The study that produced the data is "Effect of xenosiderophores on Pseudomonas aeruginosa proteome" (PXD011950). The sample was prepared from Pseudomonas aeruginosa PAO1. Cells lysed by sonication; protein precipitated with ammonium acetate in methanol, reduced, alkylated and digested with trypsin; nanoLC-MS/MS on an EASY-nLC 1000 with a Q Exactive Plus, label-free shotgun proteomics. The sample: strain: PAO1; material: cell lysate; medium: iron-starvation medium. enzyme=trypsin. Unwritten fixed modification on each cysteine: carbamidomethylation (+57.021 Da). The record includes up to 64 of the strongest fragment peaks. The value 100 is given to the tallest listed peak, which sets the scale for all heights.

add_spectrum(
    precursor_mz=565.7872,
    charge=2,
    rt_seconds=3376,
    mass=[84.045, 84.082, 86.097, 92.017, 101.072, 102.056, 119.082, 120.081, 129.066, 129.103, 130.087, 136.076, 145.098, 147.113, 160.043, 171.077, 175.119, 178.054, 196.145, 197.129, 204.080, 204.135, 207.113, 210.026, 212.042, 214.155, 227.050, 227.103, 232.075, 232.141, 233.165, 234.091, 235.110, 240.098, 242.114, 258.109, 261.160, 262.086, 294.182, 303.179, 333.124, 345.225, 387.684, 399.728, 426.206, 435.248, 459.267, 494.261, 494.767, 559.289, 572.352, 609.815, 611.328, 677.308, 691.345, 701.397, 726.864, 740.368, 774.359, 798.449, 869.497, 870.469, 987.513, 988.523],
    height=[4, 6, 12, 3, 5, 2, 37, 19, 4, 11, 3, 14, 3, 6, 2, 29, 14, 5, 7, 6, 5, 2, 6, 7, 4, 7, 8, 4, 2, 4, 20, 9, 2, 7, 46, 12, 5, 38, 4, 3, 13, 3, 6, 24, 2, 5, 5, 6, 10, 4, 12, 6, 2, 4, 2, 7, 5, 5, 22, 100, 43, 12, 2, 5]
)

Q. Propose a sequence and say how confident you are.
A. {"TCAPEINAVR": 0.99}

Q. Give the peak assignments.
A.
175.119,y1
345.225,y3
459.267,y4
572.352,y5
701.397,y6
798.449,y7
399.728,y7^2
435.248,y8^2
262.086,b2
333.124,b3
234.091,a2
204.080,int CA-CO
227.103,int PE
232.075,int CA
84.045,Imm-E-H2O
86.097,Imm-L/I
102.056,Imm-E

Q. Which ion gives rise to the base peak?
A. The signal at m/z 798.449 corresponds to y7, namely the last 7 residues (PEINAVR), charge 1+.

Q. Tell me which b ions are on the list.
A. b2 and b3.